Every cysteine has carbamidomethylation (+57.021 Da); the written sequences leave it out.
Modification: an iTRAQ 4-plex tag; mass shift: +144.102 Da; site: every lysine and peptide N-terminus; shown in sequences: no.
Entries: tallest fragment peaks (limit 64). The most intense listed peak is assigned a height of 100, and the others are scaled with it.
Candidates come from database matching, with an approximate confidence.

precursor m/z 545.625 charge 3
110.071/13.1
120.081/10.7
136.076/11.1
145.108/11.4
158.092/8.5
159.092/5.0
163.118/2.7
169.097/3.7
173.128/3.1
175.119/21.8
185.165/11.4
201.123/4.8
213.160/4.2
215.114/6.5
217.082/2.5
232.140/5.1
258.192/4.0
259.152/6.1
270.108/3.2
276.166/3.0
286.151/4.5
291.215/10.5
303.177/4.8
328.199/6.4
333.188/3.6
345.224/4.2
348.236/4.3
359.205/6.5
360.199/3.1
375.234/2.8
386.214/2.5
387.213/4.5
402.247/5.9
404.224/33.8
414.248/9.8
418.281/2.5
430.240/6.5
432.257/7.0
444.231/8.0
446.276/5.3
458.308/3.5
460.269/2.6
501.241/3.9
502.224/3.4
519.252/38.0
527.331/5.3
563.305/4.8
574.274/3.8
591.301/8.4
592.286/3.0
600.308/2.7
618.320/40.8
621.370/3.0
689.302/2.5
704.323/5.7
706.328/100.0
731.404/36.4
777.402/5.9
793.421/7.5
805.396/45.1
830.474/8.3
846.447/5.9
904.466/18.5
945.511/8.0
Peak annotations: 175.119 is y(1) +R | 232.140 is y(2) +G | 303.177 is y(3) +A | 404.224 is y(4) +T | 519.252 is y(5) +D | 618.320 is y(6) +V | 731.404 is y(7) +L | 830.474 is y(8) +V | 259.152 is b(1) +N | 387.213 is b(2) +Q | 444.231 is b(3) +G | 591.301 is b(4) +F | 706.328 is b(5) +D | 805.396 is b(6) +V | 904.466 is b(7) +V | 158.092 is y(1)-NH3 | 215.114 is y(2)-NH3 | 286.151 is y(3)-NH3 | 386.214 is y(4)-H2O | 501.241 is y(5)-H2O | 502.224 is y(5)-NH3 | 600.308 is y(6)-H2O | 574.274 is b(4)-NH3 | 689.302 is b(5)-NH3 | 563.305 is a(4) | 777.402 is a(6) | 185.165 is int. VL-CO | 213.160 is int. VL | 217.082 is int. DT | 120.081 is immonium F | 145.108 is tag ion
First choice: NQGFDVVLVDTAGR
Estimated confidence: confident
Alternative assignments: none close
Modifications: only the fixed ones | Share of listed intensity explained: 73% | Bond coverage: 13 of 13 | From protein: Signal recognition particle receptor subunit alpha (Srpra, Q9DBG7) | Residues: 509-522 | Organism: Mus musculus | Observed mass: 1633.853 Da | Order not fixed by the main ion series: none

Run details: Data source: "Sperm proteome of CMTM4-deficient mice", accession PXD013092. Sample organism: Mus musculus. Protein cleavage by trypsin. The instrument in this experiment was Q Exactive.